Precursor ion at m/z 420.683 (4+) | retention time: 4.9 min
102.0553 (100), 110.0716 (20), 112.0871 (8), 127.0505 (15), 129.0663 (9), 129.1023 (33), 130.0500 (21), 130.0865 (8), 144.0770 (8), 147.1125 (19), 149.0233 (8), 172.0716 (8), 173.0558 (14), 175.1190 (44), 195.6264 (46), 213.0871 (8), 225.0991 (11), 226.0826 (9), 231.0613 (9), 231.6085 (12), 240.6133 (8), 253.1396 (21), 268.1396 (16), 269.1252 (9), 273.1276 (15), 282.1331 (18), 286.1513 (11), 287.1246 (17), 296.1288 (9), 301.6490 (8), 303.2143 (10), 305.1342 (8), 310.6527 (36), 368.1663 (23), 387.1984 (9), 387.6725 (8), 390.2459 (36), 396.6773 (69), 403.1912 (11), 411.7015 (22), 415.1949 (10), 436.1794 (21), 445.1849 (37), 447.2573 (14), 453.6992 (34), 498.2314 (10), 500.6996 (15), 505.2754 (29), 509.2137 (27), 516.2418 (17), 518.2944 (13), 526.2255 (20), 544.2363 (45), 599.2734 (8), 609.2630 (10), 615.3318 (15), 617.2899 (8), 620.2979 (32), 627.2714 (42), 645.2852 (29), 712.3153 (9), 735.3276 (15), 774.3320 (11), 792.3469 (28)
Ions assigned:
175.1190	y1 +R
303.2143	y2 +K
390.2459	y3 +S
195.6264	y3++
505.2754	y4 +D
253.1396	y4++
620.2979	y5 +D
310.6527	y5++
735.3276	y6 +D
368.1663	y6++
792.3469	y7 +G
396.6773	y7++
453.6992	y8++ +N
286.1513	b2 +ER
415.1949	b3 +E
544.2363	b4 +E
645.2852	b5 +T
774.3320	b6 +E
387.6725	b6++
301.6490	y5-H2O++
445.1849	y8-NH3++
509.2137	y9-H2O++
268.1396	b2-H2O
269.1252	b2-NH3
526.2255	b4-H2O
627.2714	b5-H2O
436.1794	b7-NH3++
102.0553	a1
387.1984	a3
516.2418	a4
617.2899	a5
144.0770	NG-CO internal
172.0716	NG internal
173.0558	GD internal
231.0613	DD internal
112.0871	imm. R-NH3
Hits:
* EREETENGDDDSKR, 0.99
PTMs: none
Elemental formula: C63H102N22O32

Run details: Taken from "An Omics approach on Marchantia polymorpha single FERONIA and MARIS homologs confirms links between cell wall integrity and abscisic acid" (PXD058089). The specimen is from Marchantia polymorpha. Experimental condition: run type: fraction series; material: thallus with rhizoids; pooled conditions: Tak-1, Tak-2, Mpfer-1, Mpmri-1; extract: strong cation exchange fractionation; fraction: SCX fraction 7. Proteolysis: trypsin. Mass spectrometer: Q Exactive Plus. Fragmentation method: HCD.